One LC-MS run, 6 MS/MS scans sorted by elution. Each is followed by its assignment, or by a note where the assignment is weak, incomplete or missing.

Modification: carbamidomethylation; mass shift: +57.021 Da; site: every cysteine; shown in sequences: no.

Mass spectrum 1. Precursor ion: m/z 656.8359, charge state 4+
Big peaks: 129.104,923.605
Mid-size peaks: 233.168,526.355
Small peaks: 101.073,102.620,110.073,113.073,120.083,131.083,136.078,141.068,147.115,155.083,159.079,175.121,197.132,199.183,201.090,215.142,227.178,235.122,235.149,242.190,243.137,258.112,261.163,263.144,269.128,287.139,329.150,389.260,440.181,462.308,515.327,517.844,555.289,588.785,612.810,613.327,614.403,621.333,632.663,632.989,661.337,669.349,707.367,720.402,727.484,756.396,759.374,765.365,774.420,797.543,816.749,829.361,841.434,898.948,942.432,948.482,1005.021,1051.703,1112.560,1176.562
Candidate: GTQAEQIVDTYKIPHISTGDM[Oxidation]FR isolated at M+1 - 0.90
PTMs: oxidation on M21; Monoisotopic mass: 2622.2748 Da; Residues whose order the peaks leave open: G1-T2, A4-Q6, D9-I13, P14-H15, S17-F22
Explained peaks: imm. Q 101.073, imm. H 110.073, imm. F 120.083, a2 131.083, imm. Y 136.078, b2-H2O 141.068, b2 159.079, y1 175.121, b3-H2O 269.128, b3 287.139, int. QAE 329.150, y10++ 588.785, y16+++ 632.663, y7-CH4SO 765.365, y7 829.361, b15++ 841.434, y15++ 898.948, y16++ 948.482, y17++ 1005.021, y10-CH4SO 1112.560, y10 1176.562

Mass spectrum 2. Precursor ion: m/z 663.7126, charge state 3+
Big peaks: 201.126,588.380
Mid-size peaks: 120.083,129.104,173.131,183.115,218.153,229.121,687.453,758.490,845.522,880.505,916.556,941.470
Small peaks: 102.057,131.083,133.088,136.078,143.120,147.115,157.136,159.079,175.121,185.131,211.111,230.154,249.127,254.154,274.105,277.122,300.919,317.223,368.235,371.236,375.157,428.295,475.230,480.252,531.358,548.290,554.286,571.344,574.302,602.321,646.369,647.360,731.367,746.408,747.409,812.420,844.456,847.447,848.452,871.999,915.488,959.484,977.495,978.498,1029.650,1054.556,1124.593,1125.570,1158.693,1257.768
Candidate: EVSGETKVELASAVGTLVAK isolated at M+1 - 0.99
PTMs: none; Monoisotopic mass: 1987.0837 Da; Organism: Carnobacterium divergens; Residues whose order the peaks leave open: E1-V2, S3-K7, T16-L17
Explained peaks: a1 102.057, y1-H2O 129.104, int. AS-CO 131.083, y1 147.115, int. LA-CO 157.136, int. AS 159.079, int. LA 185.131, a2 201.126, b2-H2O 211.111, y2 218.153, b2 229.121, int. TK 230.154, int. SGE 274.105, y3 317.223, y8-NH3++ 371.236, int. SGET 375.157, y5 531.358, y6 588.380, y7 687.453, b7 731.367, y8 758.490, b8-H2O 812.420, y9 845.522, y18-NH3++ 871.999, y18++ 880.505, y10 916.556, b9-H2O 941.470, b9 959.484, y11 1029.650, b10-H2O 1054.556, y12 1158.693, y13 1257.768

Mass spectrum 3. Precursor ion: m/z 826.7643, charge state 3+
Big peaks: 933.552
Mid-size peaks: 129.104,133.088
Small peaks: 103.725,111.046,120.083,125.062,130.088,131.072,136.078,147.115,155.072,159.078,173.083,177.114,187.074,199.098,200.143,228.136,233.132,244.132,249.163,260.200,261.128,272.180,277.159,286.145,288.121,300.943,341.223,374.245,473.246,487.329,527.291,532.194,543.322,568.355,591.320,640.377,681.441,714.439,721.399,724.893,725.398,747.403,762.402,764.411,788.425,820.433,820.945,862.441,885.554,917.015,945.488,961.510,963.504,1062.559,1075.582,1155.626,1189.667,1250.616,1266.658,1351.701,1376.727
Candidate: DATEDIKVNLKDTANQFADQLK isolated at M+1 - 0.75; or DATEDIKVN[Deamidated]LKDTANQFADQLK - 0.10
The 1 Da shift has two readings: isotope or deamidation.
Explained peaks (top candidate): imm. F 120.083, y1-H2O 129.104, y1-NH3 130.088, y1 147.115, a2 159.078, b2 187.074, y2 260.200, b3 288.121, y8-H2O++ 473.246, b5 532.194, y6 721.399, y20+++ 764.411, p-H2O+++ 820.433, y16++ 917.015, y8-H2O 945.488, y8 963.504, y11 1250.616

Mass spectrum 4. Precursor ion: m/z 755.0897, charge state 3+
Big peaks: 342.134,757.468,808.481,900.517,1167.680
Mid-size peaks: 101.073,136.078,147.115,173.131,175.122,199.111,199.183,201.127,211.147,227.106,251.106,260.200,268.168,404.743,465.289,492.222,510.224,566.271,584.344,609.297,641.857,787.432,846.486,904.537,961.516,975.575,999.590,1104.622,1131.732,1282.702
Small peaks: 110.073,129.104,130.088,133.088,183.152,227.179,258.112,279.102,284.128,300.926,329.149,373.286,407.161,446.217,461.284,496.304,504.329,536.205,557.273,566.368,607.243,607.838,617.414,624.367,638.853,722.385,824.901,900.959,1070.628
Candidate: TPM[Oxidation]ISLAEGNTPLIPLHNLSK isolated at M+1 - 0.55
Explained peaks: imm. H 110.073, y1-H2O 129.104, y1-NH3 130.088, y1 147.115, b2 199.111, y7++ 404.743, y8++ 461.284, y7 808.481, y8-NH3 904.537

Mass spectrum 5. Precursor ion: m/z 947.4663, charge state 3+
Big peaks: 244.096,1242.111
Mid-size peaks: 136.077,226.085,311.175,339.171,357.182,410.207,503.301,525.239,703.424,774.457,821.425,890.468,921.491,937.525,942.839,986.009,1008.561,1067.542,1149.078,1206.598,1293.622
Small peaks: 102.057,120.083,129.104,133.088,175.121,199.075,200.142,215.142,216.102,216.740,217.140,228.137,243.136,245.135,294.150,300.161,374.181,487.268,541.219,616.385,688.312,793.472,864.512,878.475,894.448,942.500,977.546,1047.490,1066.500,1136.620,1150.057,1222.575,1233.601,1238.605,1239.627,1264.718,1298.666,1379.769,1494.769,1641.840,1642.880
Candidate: ENIADYYESIFDDKQAYASLSLQR isolated at M+1 - 0.99
PTMs: none; Monoisotopic mass: 2838.3348 Da; Organism: Carnobacterium divergens; Residues whose order the peaks leave open: E1-N2, S9-I10, S21-Q23
Explained peaks: a1 102.057, imm. F 120.083, imm. Y 136.077, y1 175.121, int. NI-CO 200.142, a2 216.102, b2-H2O 226.085, int. NI 228.137, b2 244.096, int. IAD 300.161, b3-H2O 339.171, b3 357.182, b4-H2O 410.207, y4 503.301, b5-H2O 525.239, y5 616.385, y6 703.424, y7 774.457, y14++ 821.425, y16++ 921.491, y8 937.525, y17++ 986.009, y9 1008.561, y18++ 1067.542, y10 1136.620, y19++ 1149.078, y20++ 1206.598, y21-NH3++ 1233.601, y21++ 1242.111, y11 1264.718, y13 1494.769, y14 1641.840

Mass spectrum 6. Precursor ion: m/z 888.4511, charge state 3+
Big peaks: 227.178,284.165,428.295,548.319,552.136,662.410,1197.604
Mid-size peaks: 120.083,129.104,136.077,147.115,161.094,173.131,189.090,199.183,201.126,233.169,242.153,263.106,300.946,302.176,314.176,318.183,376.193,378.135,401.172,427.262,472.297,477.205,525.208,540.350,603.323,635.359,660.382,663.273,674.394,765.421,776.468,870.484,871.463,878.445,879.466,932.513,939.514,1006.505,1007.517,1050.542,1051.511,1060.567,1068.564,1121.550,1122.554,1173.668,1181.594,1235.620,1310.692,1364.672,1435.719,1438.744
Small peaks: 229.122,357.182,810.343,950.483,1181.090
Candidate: TSIFDFDVADIQIEEYNPHPAIK isolated at M+1 - 0.90
PTMs: none; Monoisotopic mass: 2661.2962 Da; Organism: Carnobacterium divergens; Residues whose order the peaks leave open: T1-S2, F4-I11, Y16-N17, P18-H19, P20-I22
Explained peaks: imm. F 120.083, y1-H2O 129.104, imm. Y 136.077, y1 147.115, a2 161.094, b2 189.090, b3-H2O 284.165, b3 302.176, int. DIQ 357.182, int. IFD 376.193, int. DFD 378.135, int. DVAD 401.172, y4 428.295, int. DFDV 477.205, int. FDFD 525.208, y6 662.410, y8 939.514, y9 1068.564, y20++ 1181.090, y20++ isotope 1181.594, y10 1197.604, y11 1310.692, y12 1438.744

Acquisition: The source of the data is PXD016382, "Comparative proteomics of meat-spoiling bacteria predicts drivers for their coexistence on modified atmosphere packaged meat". Recorded for this sample: material: bacterial cells; medium: meat simulation medium; time: exponential growth phase. Digestion protease: trypsin. Instrument = Q Exactive HF-X; fragmentation = HCD.